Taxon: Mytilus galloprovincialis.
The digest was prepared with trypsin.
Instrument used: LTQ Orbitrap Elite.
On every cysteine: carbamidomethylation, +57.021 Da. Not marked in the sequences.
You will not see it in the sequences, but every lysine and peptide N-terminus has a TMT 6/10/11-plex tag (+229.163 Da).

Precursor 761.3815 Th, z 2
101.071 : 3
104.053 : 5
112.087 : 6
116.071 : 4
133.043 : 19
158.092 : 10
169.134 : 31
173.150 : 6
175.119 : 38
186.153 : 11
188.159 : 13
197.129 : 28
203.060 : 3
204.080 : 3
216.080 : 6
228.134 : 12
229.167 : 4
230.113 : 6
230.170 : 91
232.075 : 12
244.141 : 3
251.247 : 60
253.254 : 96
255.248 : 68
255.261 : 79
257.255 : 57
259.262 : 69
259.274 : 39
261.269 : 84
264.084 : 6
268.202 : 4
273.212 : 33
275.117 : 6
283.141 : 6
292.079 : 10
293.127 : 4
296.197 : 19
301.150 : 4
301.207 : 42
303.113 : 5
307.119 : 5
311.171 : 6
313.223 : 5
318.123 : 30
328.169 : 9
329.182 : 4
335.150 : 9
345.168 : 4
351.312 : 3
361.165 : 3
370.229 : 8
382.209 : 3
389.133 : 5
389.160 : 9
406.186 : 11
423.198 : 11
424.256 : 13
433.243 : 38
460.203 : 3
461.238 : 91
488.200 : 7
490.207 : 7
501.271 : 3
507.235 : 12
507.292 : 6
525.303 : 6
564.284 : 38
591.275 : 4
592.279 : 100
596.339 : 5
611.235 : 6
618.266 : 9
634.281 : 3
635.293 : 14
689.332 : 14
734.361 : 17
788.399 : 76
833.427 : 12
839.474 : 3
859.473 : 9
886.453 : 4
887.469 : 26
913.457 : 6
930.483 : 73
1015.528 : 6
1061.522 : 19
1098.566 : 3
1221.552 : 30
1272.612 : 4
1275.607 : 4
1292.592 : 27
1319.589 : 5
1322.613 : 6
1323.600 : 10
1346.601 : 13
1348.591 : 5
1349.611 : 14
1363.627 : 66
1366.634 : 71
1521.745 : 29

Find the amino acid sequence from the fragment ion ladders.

Taking the precursor at m/z 761.3815 with its charge of 2+, we get a neutral mass of 1520.748 Da.

Reading from the C-terminal end, the y series starts at water plus a proton (19.018):
y1 175.119: +156.101 = R
y2 335.150: +160.031 = C(+57.02)
y3 406.186: +71.036 = A
y4 507.235: +101.049 = T
y5 635.293: +128.058 = Q
y6 734.361: +99.068 = V
y7 833.427: +99.066 = V
y8 930.483: +97.056 = P
y9 1061.522: +131.039 = M
y10 1221.552: +160.030 = C(+57.02)
Subtracting the last y ion from MH+: 300.20 = A with the terminal +229.16

b ladder, starting at 1.007 for a proton, read from the N-terminus:
b1 301.207: +300.200 = A with the terminal +229.16
b2 461.238: +160.031 = C(+57.02)
b3 592.279: +131.041 = M
b4 689.332: +97.053 = P
b5 788.399: +99.067 = V
b6 887.469: +99.070 = V
b7 1015.528: +128.059 = Q

This spectrum was matched to ACMPVVQTACR, which has a computed mass of 1520.746 Da.

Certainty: very strong
Assignments: 592.279 (b3), 461.238 (b2), 230.170 (whole tag), 788.399 (b5), 930.483 (y8), 301.207 (b1), 175.119 (y1), 433.243 (a2), 564.284 (a3), 273.212 (a1), 1221.552 (y10), 318.123 (y2-NH3), 1521.745 (parent), 887.469 (b6), 296.197 (int. PVV), 133.043 (imm(C(cam))), 1061.522 (y9), 734.361 (y6), 689.332 (b4), 635.293 (y5), 424.256 (int. PVVQ), 507.235 (y4), 833.427 (y7), 406.186 (y3), 158.092 (y1-NH3), 618.266 (y5-NH3), 859.473 (a6), 335.150 (y2), 328.169 (int. MPV), 389.160 (y3-NH3), 490.207 (y4-NH3), 488.200 (int. CMPV), 913.457 (y8-NH3), 112.087 (imm(R-NH3)), 1015.528 (b7), 283.141 (int. QTA-H2O), 311.171 (int. VQT-H2O), 525.303 (int. PVVQT), 104.053 (imm(M)), 389.133 (int. CMP), 596.339 (int. PVVQTA), 301.150 (int. QTA), 329.182 (int. VQT), 1098.566 (b8-H2O), 101.071 (imm(Q))